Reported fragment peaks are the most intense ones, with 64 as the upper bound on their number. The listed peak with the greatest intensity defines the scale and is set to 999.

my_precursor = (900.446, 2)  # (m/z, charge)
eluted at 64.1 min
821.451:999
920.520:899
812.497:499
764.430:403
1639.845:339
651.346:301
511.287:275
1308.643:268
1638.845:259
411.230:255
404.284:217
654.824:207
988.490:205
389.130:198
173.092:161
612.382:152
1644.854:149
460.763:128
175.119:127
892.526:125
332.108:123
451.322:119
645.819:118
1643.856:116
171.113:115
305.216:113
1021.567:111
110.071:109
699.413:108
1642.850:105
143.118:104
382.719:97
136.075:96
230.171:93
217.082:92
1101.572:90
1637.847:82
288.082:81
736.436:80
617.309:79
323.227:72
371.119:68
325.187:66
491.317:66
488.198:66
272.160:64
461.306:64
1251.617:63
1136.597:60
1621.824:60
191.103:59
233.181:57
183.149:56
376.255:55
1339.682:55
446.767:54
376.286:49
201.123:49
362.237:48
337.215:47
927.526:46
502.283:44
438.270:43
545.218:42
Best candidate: [TMTpro]-VSC[Carbamidomethyl]LGVTDDGMAVAT, probability 99%
Mods: a TMTpro tag on the N-terminus and carbamidomethylation on C3; Matched intensity: 47%; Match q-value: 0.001; Neutral mass: 1798.877 Da; Order not fixed by the main ion series: M11-V13, A14-T15
Annotated peaks: 191.103: y2+, 404.284: b1+, 491.317: b2+, 651.346: b3+, 764.430: b4+, 821.451: b5+, 920.520: b6+, 1021.567: b7+, 1136.597: b8+, 1251.617: b9+, 1308.643: b10+, 173.092: y2-H2O+, 272.160: y3-H2O+, 376.286: a1+, 736.436: a4+, 892.526: a6+, 288.082: internal DDG, 332.108: internal TDD, 389.130: internal TDDG, 305.216: intact tag

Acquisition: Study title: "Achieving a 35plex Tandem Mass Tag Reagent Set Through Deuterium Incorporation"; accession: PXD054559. Sample: Homo sapiens. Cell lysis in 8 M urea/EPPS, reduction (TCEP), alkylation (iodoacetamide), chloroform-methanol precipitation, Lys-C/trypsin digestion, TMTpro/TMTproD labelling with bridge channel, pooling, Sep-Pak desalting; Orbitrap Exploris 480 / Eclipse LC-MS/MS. Recorded for this sample: material: cells. Proteolytic enzyme: trypsin. Fragmentation method: HCD.